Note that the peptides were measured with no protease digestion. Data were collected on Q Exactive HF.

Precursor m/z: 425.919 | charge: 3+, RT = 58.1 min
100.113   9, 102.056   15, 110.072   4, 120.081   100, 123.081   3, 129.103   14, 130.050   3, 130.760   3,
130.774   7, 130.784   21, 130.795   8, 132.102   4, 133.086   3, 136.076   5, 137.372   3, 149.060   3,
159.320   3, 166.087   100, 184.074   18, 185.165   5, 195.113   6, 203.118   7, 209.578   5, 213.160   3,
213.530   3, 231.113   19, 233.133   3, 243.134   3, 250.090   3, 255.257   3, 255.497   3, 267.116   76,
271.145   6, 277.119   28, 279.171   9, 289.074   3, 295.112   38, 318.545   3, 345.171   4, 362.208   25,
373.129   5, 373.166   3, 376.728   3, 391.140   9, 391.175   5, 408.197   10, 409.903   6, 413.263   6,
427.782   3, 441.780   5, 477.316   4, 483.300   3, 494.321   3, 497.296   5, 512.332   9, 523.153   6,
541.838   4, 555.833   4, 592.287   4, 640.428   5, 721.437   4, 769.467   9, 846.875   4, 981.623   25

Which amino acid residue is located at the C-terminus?
That is phenylalanine (F).

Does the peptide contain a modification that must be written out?
None.

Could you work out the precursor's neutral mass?
That works out to 1274.735 Da: (m/z − 1.00728) × 3.

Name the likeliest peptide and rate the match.
RQKVKELVEF
Confidence: 0.99

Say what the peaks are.
F immonium at 120.081, y1 at 166.087, y2-H2O at 277.119, b8 at 981.623, E immonium at 102.056, b6 at 769.467, b4 at 512.332, b3 at 413.263, b5 at 640.428, b7 2+ at 441.780, internal LV-CO at 185.165, b9 2+ at 555.833, internal LV at 213.160, internal EL at 243.134, b4-H2O at 494.321, b6-NH3 2+ at 376.728